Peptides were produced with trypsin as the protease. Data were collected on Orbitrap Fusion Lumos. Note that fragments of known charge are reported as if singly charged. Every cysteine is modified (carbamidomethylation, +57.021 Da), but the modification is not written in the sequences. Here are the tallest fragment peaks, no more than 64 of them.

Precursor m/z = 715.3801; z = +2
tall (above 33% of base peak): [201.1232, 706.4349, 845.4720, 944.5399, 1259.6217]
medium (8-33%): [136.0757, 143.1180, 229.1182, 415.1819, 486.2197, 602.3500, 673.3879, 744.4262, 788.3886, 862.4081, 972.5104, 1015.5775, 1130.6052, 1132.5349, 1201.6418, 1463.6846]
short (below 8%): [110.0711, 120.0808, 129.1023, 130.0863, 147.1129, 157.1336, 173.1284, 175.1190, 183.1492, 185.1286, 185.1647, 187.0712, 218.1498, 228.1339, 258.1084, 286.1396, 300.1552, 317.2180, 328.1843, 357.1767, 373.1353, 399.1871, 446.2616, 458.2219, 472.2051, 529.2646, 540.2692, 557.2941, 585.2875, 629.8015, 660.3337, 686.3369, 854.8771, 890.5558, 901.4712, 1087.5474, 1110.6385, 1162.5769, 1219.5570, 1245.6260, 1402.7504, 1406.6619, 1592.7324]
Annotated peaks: -
Proposed peptides: no reliable match
Neutral mass: 1428.746 Da